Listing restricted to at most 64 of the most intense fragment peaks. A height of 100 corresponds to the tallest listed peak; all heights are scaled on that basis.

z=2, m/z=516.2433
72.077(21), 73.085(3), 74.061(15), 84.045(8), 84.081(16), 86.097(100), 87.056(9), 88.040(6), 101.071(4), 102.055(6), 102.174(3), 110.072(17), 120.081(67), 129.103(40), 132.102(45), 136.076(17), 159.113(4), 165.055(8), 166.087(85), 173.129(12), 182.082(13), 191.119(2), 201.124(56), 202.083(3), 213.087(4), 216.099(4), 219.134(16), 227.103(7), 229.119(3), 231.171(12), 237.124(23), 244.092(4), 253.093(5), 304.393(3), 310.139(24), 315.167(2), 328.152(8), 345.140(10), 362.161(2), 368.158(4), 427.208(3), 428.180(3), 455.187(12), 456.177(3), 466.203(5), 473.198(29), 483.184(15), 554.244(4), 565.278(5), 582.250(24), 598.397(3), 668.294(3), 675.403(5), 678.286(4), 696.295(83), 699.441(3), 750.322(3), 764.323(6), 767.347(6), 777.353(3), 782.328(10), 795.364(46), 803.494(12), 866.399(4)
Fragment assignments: y1 +F = 166.087, y2 +A = 237.124, b3 +TEH = 368.158, b4 +D = 483.184, b5 +V = 582.250, b6 +N = 696.295, b7 +V = 795.364, b8 +A = 866.399, b2-H2O = 213.087, b6-H2O = 678.286, b7-H2O = 777.353, a1 = 74.061, a4 = 455.187, internal HD = 253.093, internal HDVN = 466.203, Imm-E-H2O = 84.045, Imm-N = 87.056, Imm-D = 88.040, Imm-E = 102.055, Imm-H = 110.072, Imm-F = 120.081
Plausible peptides:
1. TEHDVNVAF [near certain]
Mods: none | Calculated mass: 1030.4720 Da | Precursor error: +0.1 ppm | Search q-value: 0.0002 | Precursor neutral mass: 1030.472 Da

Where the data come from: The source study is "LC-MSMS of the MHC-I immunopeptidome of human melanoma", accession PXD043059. Source organism: Homo sapiens. Sample details: extract: MHC class I immunoprecipitated peptides. The peptides were analyzed without enzymatic digestion. Instrument = orbitrap.